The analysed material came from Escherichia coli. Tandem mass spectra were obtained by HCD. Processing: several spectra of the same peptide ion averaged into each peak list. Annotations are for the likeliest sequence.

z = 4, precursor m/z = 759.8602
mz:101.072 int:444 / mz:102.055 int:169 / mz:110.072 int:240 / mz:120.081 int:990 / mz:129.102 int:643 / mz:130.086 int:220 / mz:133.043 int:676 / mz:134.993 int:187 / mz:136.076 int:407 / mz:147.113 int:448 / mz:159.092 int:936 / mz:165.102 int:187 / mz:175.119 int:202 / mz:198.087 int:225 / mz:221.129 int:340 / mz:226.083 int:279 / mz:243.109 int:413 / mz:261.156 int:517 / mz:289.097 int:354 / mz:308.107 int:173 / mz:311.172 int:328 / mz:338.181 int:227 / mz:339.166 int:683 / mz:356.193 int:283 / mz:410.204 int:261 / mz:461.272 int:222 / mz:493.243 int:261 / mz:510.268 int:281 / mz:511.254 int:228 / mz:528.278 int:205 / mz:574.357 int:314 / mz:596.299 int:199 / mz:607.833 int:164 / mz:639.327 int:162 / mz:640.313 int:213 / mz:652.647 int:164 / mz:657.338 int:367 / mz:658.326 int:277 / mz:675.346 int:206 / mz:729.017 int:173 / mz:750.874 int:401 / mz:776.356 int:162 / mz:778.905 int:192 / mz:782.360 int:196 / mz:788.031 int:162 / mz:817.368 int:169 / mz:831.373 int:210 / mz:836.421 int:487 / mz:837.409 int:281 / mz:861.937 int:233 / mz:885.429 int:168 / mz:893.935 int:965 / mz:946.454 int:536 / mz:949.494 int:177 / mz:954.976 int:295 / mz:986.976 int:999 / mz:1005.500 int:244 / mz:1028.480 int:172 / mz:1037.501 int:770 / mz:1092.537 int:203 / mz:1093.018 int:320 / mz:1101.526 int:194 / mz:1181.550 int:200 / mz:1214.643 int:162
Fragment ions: 147.113 -> y1 +K | 261.156 -> y2 +N | 461.272 -> y4 +SI | 574.357 -> y5 +L | 836.421 -> y7 +M(ox)D | 949.494 -> y8 +L | 607.833 -> y10++ +HK | 778.905 -> y13++ +ENV | 893.935 -> y15++ +DD | 596.299 -> y15+++ | 986.976 -> y16++ +W | 658.326 -> y16+++ | 1037.501 -> y17++ +T | 1101.526 -> y18++ +Q | 1181.550 -> y19++ +C(cam) | 788.031 -> y19+++ | 243.109 -> b2 +QN | 356.193 -> b3 +L | 528.278 -> b5 +AT | 675.346 -> b6 +F | 129.102 -> y1-H2O | 130.086 -> y1-NH3 | 861.937 -> y15-CH4SO++ | 885.429 -> y15-NH3++ | 954.976 -> y16-CH4SO++ | 1005.500 -> y17-CH4SO++ | 1093.018 -> y18-NH3++ | 226.083 -> b2-NH3 | 338.181 -> b3-H2O | 339.166 -> b3-NH3 | 410.204 -> b4-NH3 | 510.268 -> b5-H2O | 511.254 -> b5-NH3 | 657.338 -> b6-H2O | 817.368 -> b7-H2O | 101.072 -> a1 | 289.097 -> internal C(cam)Q | 308.107 -> internal FC(cam) | 102.055 -> immonium E | 110.072 -> immonium H | 120.081 -> immonium F | 133.043 -> immonium C(cam) | 159.092 -> immonium W
Sequences that fit:
  QNLATFC(cam)QTWDDENVHKLM(ox)DLSINK (high, 99%)
Chemical formula: C130H202N36O44S2; Calculated mass: 3035.4117 Da; Intensity explained: 76%